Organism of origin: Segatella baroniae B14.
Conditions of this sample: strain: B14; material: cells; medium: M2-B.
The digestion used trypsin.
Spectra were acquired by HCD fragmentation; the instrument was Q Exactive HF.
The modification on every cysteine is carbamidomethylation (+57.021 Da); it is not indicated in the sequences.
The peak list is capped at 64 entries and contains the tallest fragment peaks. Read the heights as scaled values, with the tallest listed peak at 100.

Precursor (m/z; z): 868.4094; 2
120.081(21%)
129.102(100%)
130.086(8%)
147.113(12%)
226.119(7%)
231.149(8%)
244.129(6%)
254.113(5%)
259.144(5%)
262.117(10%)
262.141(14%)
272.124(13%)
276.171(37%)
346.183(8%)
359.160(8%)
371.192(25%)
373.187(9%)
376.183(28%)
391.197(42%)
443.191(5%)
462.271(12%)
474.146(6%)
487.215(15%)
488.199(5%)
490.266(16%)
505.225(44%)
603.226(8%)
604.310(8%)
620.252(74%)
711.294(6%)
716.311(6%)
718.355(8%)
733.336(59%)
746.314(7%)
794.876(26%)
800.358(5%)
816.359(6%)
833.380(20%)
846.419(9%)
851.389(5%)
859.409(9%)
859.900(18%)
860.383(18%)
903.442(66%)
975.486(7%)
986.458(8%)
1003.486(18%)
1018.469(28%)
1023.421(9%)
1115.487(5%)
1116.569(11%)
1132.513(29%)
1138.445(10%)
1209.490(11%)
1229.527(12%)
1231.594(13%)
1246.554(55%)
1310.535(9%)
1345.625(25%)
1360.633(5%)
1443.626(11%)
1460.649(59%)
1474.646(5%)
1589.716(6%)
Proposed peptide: FKDVNNDGIIDENDK (0.99)
Chemical formula: C73H114N20O29
Precursor mass error: -1.0 ppm
Explained intensity: 86%
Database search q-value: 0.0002
From protein: TonB-dependent receptor, plug (PBR_0363, D8DY14)
Position in protein: 876-890
Neutral mass: 1734.804 Da
Assigned peaks: 147.113 [y1], 262.141 [y2], 376.183 [y3], 505.225 [y4], 620.252 [y5], 733.336 [y6], 846.419 [y7], 903.442 [y8], 1018.469 [y9], 1132.513 [y10], 1246.554 [y11], 1345.625 [y12], 1460.649 [y13], 794.876 [y14²⁺], 276.171 [b2], 391.197 [b3], 490.266 [b4], 604.310 [b5], 718.355 [b6], 833.380 [b7], 1003.486 [b9], 1116.569 [b10], 1231.594 [b11], 1360.633 [b12], 1589.716 [b14], 129.102 [y1-H2O], 130.086 [y1-NH3], 244.129 [y2-H2O], 359.160 [y3-NH3], 487.215 [y4-H2O], 488.199 [y4-NH3], 603.226 [y5-NH3], 716.311 [y6-NH3], 1115.487 [y10-NH3], 1229.527 [y11-NH3], 1443.626 [y13-NH3], 259.144 [b2-NH3], 373.187 [b3-H2O], 816.359 [b7-NH3], 986.458 [b9-NH3], 462.271 [a4], 975.486 [a9], 859.409 [parent-H2O²⁺], 859.900 [parent-NH3²⁺], 443.191 [int DVNN], 474.146 [int DEND], 120.081 [immonium F]